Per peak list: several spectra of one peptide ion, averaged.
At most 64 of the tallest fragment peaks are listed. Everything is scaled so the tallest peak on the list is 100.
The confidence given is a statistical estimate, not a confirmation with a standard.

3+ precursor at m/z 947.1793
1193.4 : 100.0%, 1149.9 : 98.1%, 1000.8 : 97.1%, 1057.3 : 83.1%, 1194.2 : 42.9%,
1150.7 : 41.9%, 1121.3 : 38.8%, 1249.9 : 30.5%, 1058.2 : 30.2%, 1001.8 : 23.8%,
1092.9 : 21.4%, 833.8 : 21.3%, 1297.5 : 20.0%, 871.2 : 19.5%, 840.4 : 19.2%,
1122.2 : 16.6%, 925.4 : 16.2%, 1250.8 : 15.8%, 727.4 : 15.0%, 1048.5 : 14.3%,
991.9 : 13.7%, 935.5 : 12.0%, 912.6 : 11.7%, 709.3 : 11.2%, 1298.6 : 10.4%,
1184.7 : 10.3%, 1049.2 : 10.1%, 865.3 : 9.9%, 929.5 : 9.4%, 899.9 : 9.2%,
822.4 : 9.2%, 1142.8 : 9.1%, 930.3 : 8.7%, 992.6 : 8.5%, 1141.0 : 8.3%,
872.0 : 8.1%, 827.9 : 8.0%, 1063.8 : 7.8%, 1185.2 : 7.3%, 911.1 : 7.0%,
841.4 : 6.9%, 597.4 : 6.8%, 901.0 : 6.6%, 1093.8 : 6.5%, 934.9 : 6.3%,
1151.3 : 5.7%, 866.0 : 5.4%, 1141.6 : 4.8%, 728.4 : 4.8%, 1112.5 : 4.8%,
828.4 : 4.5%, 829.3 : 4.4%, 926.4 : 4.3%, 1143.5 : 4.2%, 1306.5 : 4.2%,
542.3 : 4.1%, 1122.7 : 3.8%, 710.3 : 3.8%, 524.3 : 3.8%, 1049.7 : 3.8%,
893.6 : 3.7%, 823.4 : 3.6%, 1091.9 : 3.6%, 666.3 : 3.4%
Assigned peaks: {"524.3": "b5-H2O", "542.3": "b5", "709.3": "b8-H2O", "710.3": "b8-H2O+i", "727.4": "b8", "728.4": "b8+i", "822.4": "b9-H2O", "823.4": "b9-H2O+i", "833.8": "y25³⁺", "840.4": "b9", "841.4": "b9+i", "871.2": "y26³⁺", "899.9": "y17²⁺", "912.6": "b18²⁺", "1000.8": "y19²⁺", "1057.3": "y20²⁺", "1092.9": "y21²⁺", "1121.3": "y22²⁺", "1149.9": "y23²⁺", "1193.4": "y24²⁺", "1249.9": "y25²⁺", "1306.5": "y26²⁺"}
Candidates, best first: {"EVILSGGAINSPQLLMLSGVGNADDLKK": "fairly high"}
Modified residues: none; Molecular formula: C123H211N33O41S; Explained intensity: 58%; From protein: Choline dehydrogenase, mitochondrial (Chdh, Q6UPE0); Location: 296-323; Organism: Rattus norvegicus

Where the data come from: The sample comes from Rattus norvegicus. The experiment used CID for fragmentation. The fragment scans are low resolution (about ±0.5 m/z).